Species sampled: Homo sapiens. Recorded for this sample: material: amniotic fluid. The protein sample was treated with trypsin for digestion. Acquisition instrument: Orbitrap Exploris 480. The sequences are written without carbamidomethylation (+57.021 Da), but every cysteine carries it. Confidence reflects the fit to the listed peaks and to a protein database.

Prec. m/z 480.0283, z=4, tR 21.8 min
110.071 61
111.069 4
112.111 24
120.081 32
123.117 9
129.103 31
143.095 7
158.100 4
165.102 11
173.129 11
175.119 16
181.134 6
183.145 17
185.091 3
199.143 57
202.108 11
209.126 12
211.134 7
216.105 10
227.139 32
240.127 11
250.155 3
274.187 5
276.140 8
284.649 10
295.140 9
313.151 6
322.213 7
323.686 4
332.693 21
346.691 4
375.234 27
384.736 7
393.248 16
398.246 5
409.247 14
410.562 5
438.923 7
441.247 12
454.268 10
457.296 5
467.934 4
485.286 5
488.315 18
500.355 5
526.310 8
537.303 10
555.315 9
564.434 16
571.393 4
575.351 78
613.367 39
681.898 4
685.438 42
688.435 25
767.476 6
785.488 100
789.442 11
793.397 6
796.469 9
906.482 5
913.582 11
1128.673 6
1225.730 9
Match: [+26.0157]-LSINTHPSQKPLSITVR, 85%
Modified residues: an acetaldehyde adduct on the N-terminus | Precursor error: -0.1 ppm | Explained intensity: 66% | Bonds covered: 14 of 16 | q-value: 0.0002 | Protein: Complement C3 (C3, P01024) | Protein's organism: Homo sapiens | Observed mass: 1916.084 Da
Labelled peaks: 175.119: y1 | 274.187: y2 | 375.234: y3 | 488.315: y4 | 575.351: y5 | 688.435: y6 | 785.488: y7 | 393.248: y7(2+) | 913.582: y8 | 457.296: y8(2+) | 1128.673: y10 | 1225.730: y11 | 613.367: y11(2+) | 409.247: y11(3+) | 681.898: y12(2+) | 789.442: y14(2+) | 227.139: b2 | 454.268: b4 | 555.315: b5 | 346.691: b6(2+) | 410.562: b11(3+) | 767.476: y7-H2O | 384.736: y7-NH3(2+) | 209.126: b2-H2O | 322.213: b3-H2O | 537.303: b5-H2O | 112.111: a1 | 199.143: a2 | 185.091: int PS | 295.140: int PSQ-H2O | 313.151: int PSQ | 441.247: int PSQK | 110.071: Imm-H